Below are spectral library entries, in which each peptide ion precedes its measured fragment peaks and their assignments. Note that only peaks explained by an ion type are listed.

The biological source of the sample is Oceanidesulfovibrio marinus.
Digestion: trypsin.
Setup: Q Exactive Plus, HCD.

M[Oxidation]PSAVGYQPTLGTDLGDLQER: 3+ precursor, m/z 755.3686
BEGIN PEAKS
101.071 (0.30) = immonium Q
136.076 (0.78) = immonium Y
171.113 (0.44) = int(AV)
175.119 (0.40) = y1
181.097 (1.00) = b2-CH4SO
199.108 (0.36) = int(PT)
221.092 (0.11) = int(GY)
245.095 (0.31) = b2
292.128 (0.22) = int(YQ)
304.161 (0.16) = y2
349.149 (0.13) = int(GYQ)
355.197 (0.11) = int(PSAV)
385.152 (0.13) = b4-H2O
403.164 (0.21) = b4
432.219 (0.21) = y3
474.238 (0.10) = a5
495.255 (0.11) = b6-CH4SO
502.233 (0.40) = b5
545.303 (0.76) = y4
559.253 (0.46) = b6
585.288 (0.14) = int(PTLGTD)
658.319 (0.12) = b7-CH4SO
660.330 (0.23) = y5
717.349 (0.98) = y6
722.315 (0.34) = b7
786.378 (0.21) = b8-CH4SO
830.436 (0.68) = y7
850.376 (0.62) = b8
945.462 (0.38) = y8
1030.464 (0.13) = b10-H2O
1046.510 (0.27) = y9
1085.521 (0.24) = y10-H2O
1103.531 (0.91) = y10
1216.615 (0.25) = y11
1396.704 (0.15) = y13-H2O
1414.710 (0.13) = y13
END PEAKS
How sure: high, 98%